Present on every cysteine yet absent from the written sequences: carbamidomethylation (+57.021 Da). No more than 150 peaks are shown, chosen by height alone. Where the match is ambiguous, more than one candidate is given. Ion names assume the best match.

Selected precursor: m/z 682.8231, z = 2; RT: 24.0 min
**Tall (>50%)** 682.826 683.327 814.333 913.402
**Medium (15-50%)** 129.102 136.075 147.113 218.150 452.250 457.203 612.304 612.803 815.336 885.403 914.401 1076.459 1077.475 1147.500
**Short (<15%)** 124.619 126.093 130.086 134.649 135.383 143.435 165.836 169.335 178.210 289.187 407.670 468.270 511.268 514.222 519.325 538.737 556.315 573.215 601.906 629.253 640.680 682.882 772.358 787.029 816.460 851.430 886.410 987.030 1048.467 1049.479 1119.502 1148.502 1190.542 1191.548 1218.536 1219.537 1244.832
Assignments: y1 +K at 147.113, y2 +A at 218.150, y3 +A at 289.187, y4 +Y at 452.250, y8 at 851.430, y11^2 +RTD at 612.304, b4 at 514.222, b5 +D at 629.253, b7 +AN at 814.333, b7^2 at 407.670, b8 +V at 913.402, b8^2 at 457.203, b9 +Y at 1076.459, b9^2 at 538.737, b10 +A at 1147.500, b11 +A at 1218.536, y1-H2O at 129.102, y1-NH3 at 130.086, a8 at 885.403, a9 at 1048.467, a10 at 1119.502, a11 at 1190.542, precursor^2 at 682.826, imm Y at 136.075, y11^2 M+1 at 612.803, precursor^2 M+1 at 683.327, b7 M+1 at 815.336, a8 M+1 at 886.410, b8 M+1 at 914.401, a9 M+1 at 1049.479, b10 M+1 at 1148.502, a11 M+1 at 1191.548, b11 M+1 at 1219.537
Plausible peptides:
- [Delta:H(2)C(2)]-DRTDDANVYAAK [tentative]
Measured neutral mass: 1363.632 Da

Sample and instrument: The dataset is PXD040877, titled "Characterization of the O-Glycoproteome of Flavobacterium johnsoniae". The sample was sourced from Flavobacterium johnsoniae UW101. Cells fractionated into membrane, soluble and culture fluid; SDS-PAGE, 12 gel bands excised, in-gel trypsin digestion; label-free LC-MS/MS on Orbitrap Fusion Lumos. The sample: strain: UW101; extract: SDS-PAGE gel bands, trypsin digest. The protease here was trypsin. Spectra were acquired on Orbitrap Fusion Lumos.